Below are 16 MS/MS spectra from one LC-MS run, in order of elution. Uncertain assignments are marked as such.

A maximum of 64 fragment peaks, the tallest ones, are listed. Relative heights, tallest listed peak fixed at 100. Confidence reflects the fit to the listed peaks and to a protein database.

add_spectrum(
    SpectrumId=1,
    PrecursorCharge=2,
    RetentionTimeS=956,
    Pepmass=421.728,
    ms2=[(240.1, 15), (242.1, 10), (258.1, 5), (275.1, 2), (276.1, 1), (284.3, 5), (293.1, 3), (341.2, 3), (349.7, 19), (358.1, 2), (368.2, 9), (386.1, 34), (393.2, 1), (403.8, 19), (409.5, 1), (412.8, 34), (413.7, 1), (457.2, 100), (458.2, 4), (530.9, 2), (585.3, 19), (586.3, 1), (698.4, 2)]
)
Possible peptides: {"GSLQPNAR": 0.85, "other": 0.15}
Annotation:
y4+	457.2
y5+	585.3
y5++	293.1
y6++	349.7
b3+	258.1
b4+	386.1
b3-H2O+	240.1
b4-H2O+	368.2
a4+	358.1
precursor-H2O++	412.8
y4+ iso1	458.2
y5+ iso1	586.3

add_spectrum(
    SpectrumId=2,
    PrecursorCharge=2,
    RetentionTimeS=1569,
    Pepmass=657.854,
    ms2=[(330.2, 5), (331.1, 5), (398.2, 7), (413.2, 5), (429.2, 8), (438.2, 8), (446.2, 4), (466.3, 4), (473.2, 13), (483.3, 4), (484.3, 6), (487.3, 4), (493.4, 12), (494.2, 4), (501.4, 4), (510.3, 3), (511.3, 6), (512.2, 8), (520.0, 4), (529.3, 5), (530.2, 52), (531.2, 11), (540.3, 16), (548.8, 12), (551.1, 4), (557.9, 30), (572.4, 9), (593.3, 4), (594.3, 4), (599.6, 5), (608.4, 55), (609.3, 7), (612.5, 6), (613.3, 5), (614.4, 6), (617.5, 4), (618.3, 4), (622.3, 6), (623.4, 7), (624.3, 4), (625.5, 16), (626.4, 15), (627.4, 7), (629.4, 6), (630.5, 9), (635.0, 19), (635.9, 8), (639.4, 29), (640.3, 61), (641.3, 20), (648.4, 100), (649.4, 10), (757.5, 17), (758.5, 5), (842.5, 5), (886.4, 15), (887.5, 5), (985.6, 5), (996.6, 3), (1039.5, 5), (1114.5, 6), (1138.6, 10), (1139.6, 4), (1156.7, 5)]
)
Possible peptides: {"TVEVEVKGPGSGR": 0.95}
Annotation:
y5+	473.2
y6+	530.2
y8+	757.5
y9+	886.4
y10+	985.6
y10++	493.4
y11+	1114.5
y11++	557.9
b3+	330.2
b4+	429.2
b8+	842.5
b10+	996.6
y6-H2O+	512.2
y11-H2O++	548.8
b5-H2O+	540.3
a6+	629.4
y7-H2O+ or b6-NH3+	640.3
precursor-H2O++	648.4
y6+ iso1	531.2
y8+ iso1	758.5
y9+ iso1	887.5

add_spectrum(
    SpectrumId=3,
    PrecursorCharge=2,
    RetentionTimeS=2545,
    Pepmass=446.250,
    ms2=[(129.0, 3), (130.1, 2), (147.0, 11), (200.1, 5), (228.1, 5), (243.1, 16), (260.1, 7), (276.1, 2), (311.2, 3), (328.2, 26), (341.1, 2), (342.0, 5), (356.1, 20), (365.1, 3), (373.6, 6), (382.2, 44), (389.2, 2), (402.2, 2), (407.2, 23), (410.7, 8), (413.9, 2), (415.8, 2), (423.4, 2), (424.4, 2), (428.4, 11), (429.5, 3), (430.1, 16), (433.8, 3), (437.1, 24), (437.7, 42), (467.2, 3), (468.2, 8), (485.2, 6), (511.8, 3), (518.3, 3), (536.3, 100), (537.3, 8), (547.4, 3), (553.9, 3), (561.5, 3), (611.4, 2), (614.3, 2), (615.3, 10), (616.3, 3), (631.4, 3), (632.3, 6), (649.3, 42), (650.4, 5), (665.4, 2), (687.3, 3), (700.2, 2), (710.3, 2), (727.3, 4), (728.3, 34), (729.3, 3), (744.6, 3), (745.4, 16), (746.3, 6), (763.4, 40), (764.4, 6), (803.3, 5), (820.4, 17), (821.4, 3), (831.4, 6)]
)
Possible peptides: {"AGNIEFLK": 0.98}
Annotation:
y1+	147.0
y2+	260.1
y3+	407.2
y4+	536.3
y5+	649.3
y6+	763.4
y6++	382.2
y7+	820.4
b2+	129.0
b3+	243.1
b4+	356.1
b5+	485.2
b7+	745.4
y3-H2O+	389.2
y4-H2O+	518.3
y5-H2O+	631.4
y7-NH3+	803.3
b5-H2O+	467.2
b5-NH3+	468.2
b6-H2O+	614.3
b6-NH3+	615.3
b7-H2O+	727.3
b7-NH3+	728.3
a4+	328.2
precursor-H2O++	437.1
y4+ iso1	537.3
b6-NH3+ iso1	616.3
y5+ iso1	650.4
b7-NH3+ iso1	729.3
y6+ iso1	764.4
y7+ iso1	821.4

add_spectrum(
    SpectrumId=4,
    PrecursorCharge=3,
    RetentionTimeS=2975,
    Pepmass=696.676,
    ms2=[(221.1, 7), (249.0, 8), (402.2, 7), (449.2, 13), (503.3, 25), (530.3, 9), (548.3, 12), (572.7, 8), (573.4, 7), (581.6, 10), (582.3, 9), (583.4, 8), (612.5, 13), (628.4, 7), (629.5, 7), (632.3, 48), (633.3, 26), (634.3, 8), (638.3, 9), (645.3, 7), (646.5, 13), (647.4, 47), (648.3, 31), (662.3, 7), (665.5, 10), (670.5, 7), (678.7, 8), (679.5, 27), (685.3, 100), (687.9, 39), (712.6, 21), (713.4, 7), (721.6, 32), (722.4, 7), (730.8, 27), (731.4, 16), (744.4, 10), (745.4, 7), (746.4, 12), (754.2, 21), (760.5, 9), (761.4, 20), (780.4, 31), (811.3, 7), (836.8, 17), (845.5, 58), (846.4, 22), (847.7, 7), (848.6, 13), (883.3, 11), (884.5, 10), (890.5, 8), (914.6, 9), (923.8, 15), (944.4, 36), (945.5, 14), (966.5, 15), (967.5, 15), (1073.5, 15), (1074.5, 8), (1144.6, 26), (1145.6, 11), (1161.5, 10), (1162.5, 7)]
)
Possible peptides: {"GGQPQNPYITQGSIPRPDY": 0.90}
Annotation:
y5+	647.4
y6+	760.5
y13++	754.2
y14++	811.3
y16++	923.8
b6+	582.3
b7+	679.5
b14++	721.6
y16-H2O++	914.6
b7-NH3+	662.3
b12-H2O++	612.5
b14-H2O++	712.6

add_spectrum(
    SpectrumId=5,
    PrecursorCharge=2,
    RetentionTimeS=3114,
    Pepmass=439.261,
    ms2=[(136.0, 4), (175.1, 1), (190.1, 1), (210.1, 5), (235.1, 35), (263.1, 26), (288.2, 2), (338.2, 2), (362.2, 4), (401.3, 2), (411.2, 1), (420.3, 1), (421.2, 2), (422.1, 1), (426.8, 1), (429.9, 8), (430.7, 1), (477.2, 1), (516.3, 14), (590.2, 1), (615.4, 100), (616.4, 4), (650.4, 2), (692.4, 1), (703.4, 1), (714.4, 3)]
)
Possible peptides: {"YVVDLLR": 0.98}
Annotation:
y1+	175.1
y2+	288.2
y3+	401.3
y4+	516.3
y5+	615.4
y6+	714.4
b2+	263.1
b3+	362.2
b4+	477.2
b6+	703.4
a2+	235.1
y5+ iso1	616.4

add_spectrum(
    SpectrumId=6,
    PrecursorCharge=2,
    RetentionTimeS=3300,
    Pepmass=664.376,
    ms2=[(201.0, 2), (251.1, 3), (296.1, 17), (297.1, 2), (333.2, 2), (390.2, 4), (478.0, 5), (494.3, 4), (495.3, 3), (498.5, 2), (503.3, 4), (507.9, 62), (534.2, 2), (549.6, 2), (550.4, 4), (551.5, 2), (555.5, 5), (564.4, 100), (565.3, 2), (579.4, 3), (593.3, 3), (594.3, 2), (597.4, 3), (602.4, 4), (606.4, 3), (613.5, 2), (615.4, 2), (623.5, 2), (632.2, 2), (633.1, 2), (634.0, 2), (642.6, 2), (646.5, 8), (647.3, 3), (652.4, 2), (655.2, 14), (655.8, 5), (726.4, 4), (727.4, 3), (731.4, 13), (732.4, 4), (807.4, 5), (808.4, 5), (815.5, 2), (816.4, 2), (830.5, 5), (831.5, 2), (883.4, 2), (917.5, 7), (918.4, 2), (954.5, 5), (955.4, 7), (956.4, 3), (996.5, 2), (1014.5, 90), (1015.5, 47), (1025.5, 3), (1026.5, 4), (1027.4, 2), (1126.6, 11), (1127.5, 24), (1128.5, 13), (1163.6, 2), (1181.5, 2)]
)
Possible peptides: {"VTLPSVEVIGGEK": 0.99}
Annotation:
y3+	333.2
y4+	390.2
y5+	503.3
y6+	602.4
y7+	731.4
y8+	830.5
y9+	917.5
y10+	1014.5
y10++	507.9
y11+	1127.5
y11++	564.4
b6+	597.4
b7+	726.4
b12+	1181.5
y10-H2O+	996.5
b3-H2O+	296.1
b6-H2O+	579.4
b8-H2O+	807.4
precursor-H2O++	655.2
y7+ iso1	732.4
y8+ iso1	831.5
y9+ iso1	918.4
y10+ iso1	1015.5
y11+ iso1	1128.5

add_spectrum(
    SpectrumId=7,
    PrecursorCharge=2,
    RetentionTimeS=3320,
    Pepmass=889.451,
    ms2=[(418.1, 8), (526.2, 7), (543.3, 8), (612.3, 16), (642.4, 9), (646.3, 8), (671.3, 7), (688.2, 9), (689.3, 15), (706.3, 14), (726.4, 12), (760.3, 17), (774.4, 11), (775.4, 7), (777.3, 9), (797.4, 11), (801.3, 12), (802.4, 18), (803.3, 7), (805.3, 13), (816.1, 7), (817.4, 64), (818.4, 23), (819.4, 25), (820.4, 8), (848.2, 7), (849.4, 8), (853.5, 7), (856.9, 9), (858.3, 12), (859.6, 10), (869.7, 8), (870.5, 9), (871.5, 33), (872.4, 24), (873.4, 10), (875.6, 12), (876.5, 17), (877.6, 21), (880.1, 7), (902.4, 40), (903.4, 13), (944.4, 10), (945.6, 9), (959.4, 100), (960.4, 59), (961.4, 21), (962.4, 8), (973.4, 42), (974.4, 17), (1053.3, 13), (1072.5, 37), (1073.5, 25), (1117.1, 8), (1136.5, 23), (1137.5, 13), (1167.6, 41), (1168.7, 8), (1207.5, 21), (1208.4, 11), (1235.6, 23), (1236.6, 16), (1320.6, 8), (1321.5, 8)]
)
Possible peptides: {"IGENEYIAAGNIDGTLK": 0.90}
Annotation:
y4+	418.1
y6+	646.3
y7+	760.3
y8+	817.4
y10+	959.4
y11+	1072.5
y12+	1235.6
b5+	543.3
b6+	706.3
b7+	819.4
b5-NH3+	526.2
b6-H2O+	688.2
b6-NH3+	689.3
b7-H2O+	801.3
b7-NH3+	802.4
b9-NH3+	944.4
b7-NH3+ iso1	803.3
y8+ iso1	818.4
b7+ iso1	820.4
y10+ iso1	960.4
y11+ iso1	1073.5
y12+ iso1	1236.6

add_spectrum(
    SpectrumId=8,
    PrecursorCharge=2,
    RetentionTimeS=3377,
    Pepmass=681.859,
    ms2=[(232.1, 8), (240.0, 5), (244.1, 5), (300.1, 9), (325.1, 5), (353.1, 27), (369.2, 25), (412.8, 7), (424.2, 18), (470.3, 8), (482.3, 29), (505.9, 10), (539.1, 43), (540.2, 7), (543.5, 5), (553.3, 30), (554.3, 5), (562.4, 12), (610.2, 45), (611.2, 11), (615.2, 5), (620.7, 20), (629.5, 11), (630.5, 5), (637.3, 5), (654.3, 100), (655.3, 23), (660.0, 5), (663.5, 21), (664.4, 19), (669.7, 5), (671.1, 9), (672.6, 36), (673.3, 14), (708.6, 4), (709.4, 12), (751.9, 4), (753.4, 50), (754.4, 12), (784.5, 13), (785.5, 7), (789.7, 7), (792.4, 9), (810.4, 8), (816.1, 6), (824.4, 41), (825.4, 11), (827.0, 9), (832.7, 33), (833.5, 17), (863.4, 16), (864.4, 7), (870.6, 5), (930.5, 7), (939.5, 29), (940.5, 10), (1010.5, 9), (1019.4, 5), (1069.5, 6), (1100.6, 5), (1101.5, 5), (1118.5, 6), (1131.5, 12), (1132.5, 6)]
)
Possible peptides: {"(pyro)-QQLADAVTALHGR": 0.99}
Annotation:
y2+	232.1
y3+	369.2
y4+	482.3
y5+	553.3
y6+	654.3
y7+	753.4
y8+	824.4
y8++	412.8
y9+	939.5
y9++	470.3
y10+	1010.5
y10++	505.9
y11++	562.4
b2+	240.0
b3+	353.1
b4+	424.2
b5+	539.1
b6+	610.2
b7+	709.4
b8+	810.4
b11+	1131.5
y6-NH3+	637.3
b8-H2O+	792.4
b9-H2O+	863.4
a3+	325.1
precursor-H2O++	672.6
b5+ iso1	540.2
y5+ iso1	554.3
b6+ iso1	611.2
y6+ iso1	655.3
y7+ iso1	754.4
y8+ iso1	825.4
y9+ iso1	940.5
b11+ iso1	1132.5

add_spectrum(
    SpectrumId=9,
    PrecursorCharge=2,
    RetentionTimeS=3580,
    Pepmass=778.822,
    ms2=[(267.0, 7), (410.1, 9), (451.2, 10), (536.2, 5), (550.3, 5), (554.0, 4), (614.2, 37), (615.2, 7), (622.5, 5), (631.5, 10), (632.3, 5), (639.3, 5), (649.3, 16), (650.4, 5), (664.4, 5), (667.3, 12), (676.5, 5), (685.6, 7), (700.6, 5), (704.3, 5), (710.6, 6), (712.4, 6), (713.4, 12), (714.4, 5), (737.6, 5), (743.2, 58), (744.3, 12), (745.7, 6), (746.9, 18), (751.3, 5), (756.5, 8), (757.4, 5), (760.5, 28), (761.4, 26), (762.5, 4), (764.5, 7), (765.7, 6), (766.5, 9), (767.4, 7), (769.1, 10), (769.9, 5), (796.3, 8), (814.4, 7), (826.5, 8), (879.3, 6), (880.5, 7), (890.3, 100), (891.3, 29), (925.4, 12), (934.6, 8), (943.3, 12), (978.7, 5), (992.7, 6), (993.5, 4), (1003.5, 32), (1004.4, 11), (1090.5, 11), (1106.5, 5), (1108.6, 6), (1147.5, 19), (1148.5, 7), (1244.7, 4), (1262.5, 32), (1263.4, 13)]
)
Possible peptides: {"MYDGSLFEYM(ox)ER": 0.99}
Annotation:
y3+	451.2
y4+	614.2
y5+	743.2
y6+	890.3
y7+	1003.5
y8+	1090.5
y9+	1147.5
y10+	1262.5
y11++	713.4
b3+	410.1
b6+	667.3
b7+	814.4
b8+	943.3
b9+	1106.5
b5-H2O+	536.2
b6-H2O+	649.3
b7-H2O+	796.3
b8-H2O+	925.4
a2+	267.0
a6+	639.3
y4+ iso1	615.2
b6-H2O+ iso1	650.4
y5+ iso1	744.3
y6+ iso1	891.3
y7+ iso1	1004.4
y9+ iso1	1148.5
y10+ iso1	1263.4

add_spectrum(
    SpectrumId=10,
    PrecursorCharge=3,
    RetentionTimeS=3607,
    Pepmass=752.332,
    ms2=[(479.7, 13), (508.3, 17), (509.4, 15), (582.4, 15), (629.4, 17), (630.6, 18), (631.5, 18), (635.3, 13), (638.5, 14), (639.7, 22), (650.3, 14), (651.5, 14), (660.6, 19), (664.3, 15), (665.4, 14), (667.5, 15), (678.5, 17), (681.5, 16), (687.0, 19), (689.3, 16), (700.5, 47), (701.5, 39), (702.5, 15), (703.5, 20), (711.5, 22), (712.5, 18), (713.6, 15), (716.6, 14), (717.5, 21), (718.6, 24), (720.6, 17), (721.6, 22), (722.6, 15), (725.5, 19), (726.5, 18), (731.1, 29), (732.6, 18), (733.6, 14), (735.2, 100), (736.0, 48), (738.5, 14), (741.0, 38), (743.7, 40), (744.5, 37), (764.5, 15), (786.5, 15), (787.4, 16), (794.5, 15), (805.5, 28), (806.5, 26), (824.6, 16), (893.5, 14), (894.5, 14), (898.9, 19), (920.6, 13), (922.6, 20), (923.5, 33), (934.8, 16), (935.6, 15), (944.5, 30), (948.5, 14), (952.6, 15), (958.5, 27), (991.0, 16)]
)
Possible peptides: no peptide assigned

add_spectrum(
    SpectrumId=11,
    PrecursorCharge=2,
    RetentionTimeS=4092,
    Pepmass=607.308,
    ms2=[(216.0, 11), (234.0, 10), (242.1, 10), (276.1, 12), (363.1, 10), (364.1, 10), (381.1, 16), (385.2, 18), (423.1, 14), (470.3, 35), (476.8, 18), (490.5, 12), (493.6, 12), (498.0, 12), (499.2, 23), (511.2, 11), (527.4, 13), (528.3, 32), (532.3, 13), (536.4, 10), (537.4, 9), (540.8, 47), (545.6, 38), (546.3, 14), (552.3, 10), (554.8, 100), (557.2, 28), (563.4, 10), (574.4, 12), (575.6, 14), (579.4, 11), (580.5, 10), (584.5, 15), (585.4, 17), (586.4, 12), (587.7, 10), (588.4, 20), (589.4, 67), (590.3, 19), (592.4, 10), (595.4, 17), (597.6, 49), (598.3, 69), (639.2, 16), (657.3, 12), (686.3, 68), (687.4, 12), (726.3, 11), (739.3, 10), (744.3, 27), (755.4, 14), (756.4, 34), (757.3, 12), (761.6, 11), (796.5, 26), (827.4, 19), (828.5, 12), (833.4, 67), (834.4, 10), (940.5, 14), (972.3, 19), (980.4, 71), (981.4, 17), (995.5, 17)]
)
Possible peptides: {"IKDLSEFFQS": 0.98}
Annotation:
y2+	234.0
y3+	381.1
y4+	528.3
y5+	657.3
y6+	744.3
y8+	972.3
b2+	242.1
b4+	470.3
b5+	557.2
b6+	686.3
b7+	833.4
b8+	980.4
b9++	554.8
y2-H2O+	216.0
y3-H2O+	363.1
y3-NH3+	364.1
y4-NH3+	511.2
y5-H2O+	639.2
y6-H2O+	726.3
precursor-H2O++	598.3
b6+ iso1	687.4
b7+ iso1	834.4
b8+ iso1	981.4

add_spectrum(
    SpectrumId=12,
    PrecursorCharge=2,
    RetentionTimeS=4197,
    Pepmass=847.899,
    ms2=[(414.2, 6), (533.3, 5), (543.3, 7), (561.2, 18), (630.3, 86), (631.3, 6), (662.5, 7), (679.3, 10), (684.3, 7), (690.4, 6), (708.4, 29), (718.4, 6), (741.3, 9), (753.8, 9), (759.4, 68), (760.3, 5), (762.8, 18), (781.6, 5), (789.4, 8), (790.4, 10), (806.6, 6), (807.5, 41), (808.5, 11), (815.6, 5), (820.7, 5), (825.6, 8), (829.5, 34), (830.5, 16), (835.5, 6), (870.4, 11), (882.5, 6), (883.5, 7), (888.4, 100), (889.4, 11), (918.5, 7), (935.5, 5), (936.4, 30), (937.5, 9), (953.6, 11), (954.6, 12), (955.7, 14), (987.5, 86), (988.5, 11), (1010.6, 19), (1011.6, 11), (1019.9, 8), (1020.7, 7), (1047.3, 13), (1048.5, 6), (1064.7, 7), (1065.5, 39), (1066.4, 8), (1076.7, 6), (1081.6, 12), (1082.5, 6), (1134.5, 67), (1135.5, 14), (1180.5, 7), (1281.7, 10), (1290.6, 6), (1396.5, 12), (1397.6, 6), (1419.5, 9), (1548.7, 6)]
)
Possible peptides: {"GLQDFFVEEPQEEK": 0.99}
Annotation:
y5+	630.3
y6+	759.4
y7+	888.4
y8+	987.5
y9+	1134.5
y10+	1281.7
y11+	1396.5
y12++	762.8
b4+	414.2
b5+	561.2
b6+	708.4
b7+	807.5
b8+	936.4
b9+	1065.5
b11+	1290.6
b12+	1419.5
b13+	1548.7
y6-H2O+	741.3
y7-H2O+	870.4
y12-H2O++	753.8
b5-H2O+	543.3
b6-H2O+	690.4
b7-H2O+	789.4
b7-NH3+	790.4
b8-H2O+	918.5
y5+ iso1	631.3
y6+ iso1	760.3
b7+ iso1	808.5
y7+ iso1	889.4
b8+ iso1	937.5
y8+ iso1	988.5
b9+ iso1	1066.4
y9+ iso1	1135.5
y11+ iso1	1397.6

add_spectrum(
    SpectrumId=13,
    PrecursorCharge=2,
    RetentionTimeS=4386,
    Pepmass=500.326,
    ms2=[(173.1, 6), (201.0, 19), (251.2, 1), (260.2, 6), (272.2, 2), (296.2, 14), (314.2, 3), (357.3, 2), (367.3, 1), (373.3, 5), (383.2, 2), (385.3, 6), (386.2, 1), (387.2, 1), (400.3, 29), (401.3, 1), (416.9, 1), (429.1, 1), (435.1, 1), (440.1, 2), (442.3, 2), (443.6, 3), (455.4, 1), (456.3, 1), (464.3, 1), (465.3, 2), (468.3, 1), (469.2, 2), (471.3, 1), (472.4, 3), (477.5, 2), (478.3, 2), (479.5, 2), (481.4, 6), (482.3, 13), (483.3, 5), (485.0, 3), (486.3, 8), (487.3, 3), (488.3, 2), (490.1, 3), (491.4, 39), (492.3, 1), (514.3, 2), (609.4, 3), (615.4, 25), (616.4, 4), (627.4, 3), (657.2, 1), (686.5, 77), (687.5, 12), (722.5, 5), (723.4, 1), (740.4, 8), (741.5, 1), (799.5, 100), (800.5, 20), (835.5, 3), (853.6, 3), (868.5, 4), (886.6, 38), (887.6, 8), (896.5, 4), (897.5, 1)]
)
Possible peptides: {"LSLEALILK": 0.55, "LLSAELILK": 0.10, "LLSEALILK": 0.05, "other": 0.30}
The peaks leave doubt about the order of one residue pair.
Annotation, taking the likeliest candidate:
y2+	260.2
y3+	373.3
y4+	486.3
y6+	686.5
y7+	799.5
y7++	400.3
y8+	886.6
b2+	201.0
b3+	314.2
b5+	514.3
b6+	627.4
b7+	740.4
b8+	853.6
y4-NH3+	469.2
y8-H2O+	868.5
b3-H2O+	296.2
b6-H2O+	609.4
b7-H2O+	722.5
b8-H2O+	835.5
a2+	173.1
precursor-H2O++	491.4
y4+ iso1	487.3
y6+ iso1	687.5
b7-H2O+ iso1	723.4
b7+ iso1	741.5
y7+ iso1	800.5
y8+ iso1	887.6

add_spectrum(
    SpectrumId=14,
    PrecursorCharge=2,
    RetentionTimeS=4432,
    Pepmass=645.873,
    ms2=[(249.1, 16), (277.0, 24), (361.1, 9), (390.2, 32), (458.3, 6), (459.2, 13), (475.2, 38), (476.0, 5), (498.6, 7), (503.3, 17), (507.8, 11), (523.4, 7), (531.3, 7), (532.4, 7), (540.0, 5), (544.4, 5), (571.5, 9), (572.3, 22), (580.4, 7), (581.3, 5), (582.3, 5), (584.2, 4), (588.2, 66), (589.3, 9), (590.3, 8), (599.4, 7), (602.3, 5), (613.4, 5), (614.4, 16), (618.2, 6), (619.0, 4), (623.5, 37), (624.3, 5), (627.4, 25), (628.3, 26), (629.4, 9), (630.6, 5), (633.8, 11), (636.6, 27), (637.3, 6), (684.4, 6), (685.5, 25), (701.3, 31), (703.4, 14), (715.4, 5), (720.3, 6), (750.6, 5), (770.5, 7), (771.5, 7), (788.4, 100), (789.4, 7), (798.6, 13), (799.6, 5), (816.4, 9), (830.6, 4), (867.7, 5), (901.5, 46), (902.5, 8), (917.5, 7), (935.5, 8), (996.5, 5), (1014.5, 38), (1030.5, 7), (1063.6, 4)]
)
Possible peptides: {"LYLLSIINGER": 0.99}
Annotation:
y3+	361.1
y4+	475.2
y5+	588.2
y6+	701.3
y7+	788.4
y8+	901.5
y9+	1014.5
y9++	507.8
b2+	277.0
b3+	390.2
b4+	503.3
b5+	590.3
b6+	703.4
b7+	816.4
y9-H2O+	996.5
b5-H2O+	572.3
b6-H2O+	685.5
a2+	249.1
y4+ iso1	476.0
y5+ iso1	589.3
y7+ iso1	789.4
y8+ iso1	902.5

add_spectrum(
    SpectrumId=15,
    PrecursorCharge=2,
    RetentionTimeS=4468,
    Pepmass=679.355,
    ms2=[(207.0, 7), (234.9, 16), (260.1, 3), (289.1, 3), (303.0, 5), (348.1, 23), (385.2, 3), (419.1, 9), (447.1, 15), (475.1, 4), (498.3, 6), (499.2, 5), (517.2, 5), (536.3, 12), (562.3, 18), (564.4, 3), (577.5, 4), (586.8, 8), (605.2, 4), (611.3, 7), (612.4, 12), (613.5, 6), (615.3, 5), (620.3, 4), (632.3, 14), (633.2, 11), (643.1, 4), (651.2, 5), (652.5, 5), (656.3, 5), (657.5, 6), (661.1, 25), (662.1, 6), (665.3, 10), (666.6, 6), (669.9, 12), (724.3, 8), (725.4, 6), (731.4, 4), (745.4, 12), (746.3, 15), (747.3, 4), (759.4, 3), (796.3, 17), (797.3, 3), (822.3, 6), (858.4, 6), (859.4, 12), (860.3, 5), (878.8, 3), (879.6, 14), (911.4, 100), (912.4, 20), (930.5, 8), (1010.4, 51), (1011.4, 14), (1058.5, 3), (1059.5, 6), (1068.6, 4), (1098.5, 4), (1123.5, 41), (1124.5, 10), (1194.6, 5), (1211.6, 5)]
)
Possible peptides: {"YALVDMEYILK": 0.99}
Annotation:
y2+	260.1
y4+	536.3
y5+	665.3
y6+	796.3
y7+	911.4
y8+	1010.4
y9+	1123.5
y10+	1194.6
b2+	234.9
b3+	348.1
b4+	447.1
b7+	822.3
b9+	1098.5
b10+	1211.6
a2+	207.0
a4+	419.1
y9++ or b5+	562.3
y6+ iso1	797.3
y7+ iso1	912.4
y8+ iso1	1011.4
y9+ iso1	1124.5

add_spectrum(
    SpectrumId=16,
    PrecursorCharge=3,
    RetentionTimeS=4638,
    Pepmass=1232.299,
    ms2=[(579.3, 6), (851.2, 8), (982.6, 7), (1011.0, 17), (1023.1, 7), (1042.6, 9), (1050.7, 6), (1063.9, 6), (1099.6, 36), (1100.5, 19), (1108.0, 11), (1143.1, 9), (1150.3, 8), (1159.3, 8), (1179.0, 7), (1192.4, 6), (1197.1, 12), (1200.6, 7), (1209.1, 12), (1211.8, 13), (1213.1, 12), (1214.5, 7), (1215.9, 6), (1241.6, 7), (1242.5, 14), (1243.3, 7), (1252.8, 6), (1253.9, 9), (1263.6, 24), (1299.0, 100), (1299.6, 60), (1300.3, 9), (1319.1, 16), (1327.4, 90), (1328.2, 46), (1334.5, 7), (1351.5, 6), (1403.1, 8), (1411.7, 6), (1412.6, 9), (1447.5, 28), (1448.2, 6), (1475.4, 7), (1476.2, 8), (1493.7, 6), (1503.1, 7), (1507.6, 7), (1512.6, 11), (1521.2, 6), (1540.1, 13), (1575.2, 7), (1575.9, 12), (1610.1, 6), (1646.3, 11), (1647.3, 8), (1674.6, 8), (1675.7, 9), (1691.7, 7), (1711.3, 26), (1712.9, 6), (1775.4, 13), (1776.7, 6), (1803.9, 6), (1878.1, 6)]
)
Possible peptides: {"EVNELATVLKDEYGIEPAAAAVAVAAGPAAGGAAAAEEK": 0.90}
Annotation:
y12+	1042.6
y13+	1099.6
y15+	1241.6
y24++	1011.0
y28++	1242.5
y29++	1299.6
b16+	1803.9
b25++	1263.6
b26++	1299.0
b27++	1327.4
b31++	1475.4
b34++	1575.2
b36++	1646.3
b38++	1775.4
y13+ iso1	1100.5

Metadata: Proteolysis: trypsin. Instrument: LTQ Orbitrap Velos, CID. MS2 resolution: low (0.5 m/z tolerance).